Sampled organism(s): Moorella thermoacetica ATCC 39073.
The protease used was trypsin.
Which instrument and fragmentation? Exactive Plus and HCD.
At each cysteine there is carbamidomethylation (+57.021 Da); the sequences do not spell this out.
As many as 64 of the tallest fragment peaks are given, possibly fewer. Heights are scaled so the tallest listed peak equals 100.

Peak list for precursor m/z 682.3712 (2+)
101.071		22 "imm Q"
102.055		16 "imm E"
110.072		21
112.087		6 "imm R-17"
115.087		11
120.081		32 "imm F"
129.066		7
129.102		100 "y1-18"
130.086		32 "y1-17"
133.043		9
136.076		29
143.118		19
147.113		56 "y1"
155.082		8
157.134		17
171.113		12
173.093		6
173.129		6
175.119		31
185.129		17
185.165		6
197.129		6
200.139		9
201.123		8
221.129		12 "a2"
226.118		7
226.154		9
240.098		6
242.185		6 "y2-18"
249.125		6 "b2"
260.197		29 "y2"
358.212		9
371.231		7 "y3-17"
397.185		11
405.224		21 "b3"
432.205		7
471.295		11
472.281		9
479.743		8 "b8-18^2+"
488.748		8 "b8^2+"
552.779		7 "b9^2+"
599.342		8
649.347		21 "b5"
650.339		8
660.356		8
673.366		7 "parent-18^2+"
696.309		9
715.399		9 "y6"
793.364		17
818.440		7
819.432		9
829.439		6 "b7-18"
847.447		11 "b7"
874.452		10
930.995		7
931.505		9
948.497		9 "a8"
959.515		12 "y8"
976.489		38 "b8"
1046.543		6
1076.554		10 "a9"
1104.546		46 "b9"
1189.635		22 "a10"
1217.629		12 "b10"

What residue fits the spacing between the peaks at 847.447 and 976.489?
The peaks are 129.042 apart, matching glutamate (E) with residue mass 129.043.

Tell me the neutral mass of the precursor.
In daltons, 1362.728, from (m/z − 1.00728) × 2.

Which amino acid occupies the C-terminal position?
The residue is lysine (K).

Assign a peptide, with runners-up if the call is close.
TFRPFPTEQIK
Est. probability: 99%

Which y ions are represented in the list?
y1, y2, y6 and y8.

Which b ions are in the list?
b2, b3, b5, b7, b8, b9 and b10.

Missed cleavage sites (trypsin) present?
None were missed.

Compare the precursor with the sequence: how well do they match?
The expected m/z is 682.3721, making the error -1.3 ppm.